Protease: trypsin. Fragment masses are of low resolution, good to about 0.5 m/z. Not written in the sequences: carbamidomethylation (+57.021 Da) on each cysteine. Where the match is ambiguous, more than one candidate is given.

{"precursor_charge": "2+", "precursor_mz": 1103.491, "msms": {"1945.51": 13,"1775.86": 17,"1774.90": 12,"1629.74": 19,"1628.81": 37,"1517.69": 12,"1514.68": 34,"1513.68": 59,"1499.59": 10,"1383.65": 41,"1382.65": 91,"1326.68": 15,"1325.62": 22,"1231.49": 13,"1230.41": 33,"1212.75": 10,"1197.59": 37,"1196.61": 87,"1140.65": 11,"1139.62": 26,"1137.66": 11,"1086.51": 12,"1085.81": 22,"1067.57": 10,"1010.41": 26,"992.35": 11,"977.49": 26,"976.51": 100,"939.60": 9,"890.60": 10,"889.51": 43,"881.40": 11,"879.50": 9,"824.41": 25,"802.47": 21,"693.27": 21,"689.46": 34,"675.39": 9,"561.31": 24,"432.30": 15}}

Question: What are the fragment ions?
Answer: 432.30 -> y4, 561.31 -> y5, 675.39 -> b6-H2O, 689.46 -> y6, 693.27 -> b6, 802.47 -> y7, 824.41 -> b7, 879.50 -> y16-H2O++, 881.40 -> b8, 889.51 -> y8, 890.60 -> y8 isotope, 976.51 -> y9, 977.49 -> y9 isotope, 992.35 -> b9-H2O, 1010.41 -> b9, 1067.57 -> b10, 1139.62 -> y10, 1140.65 -> y10 isotope, 1196.61 -> y11, 1197.59 -> y11 isotope, 1230.41 -> b11, 1231.49 -> b11 isotope, 1325.62 -> y12, 1326.68 -> y12 isotope, 1382.65 -> y13, 1383.65 -> y13 isotope, 1499.59 -> b14-H2O, 1513.68 -> y14, 1514.68 -> y14 isotope, 1517.69 -> b14, 1628.81 -> y15, 1629.74 -> y15 isotope, 1774.90 -> b16, 1775.86 -> y16

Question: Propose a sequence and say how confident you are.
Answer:
- AMDLFDMGEGYSSLQEGLSR - near certain, 99%

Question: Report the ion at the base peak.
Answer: m/z 976.51 is due to y9, that is, the last 9 residues (SSLQEGLSR), charge 1+.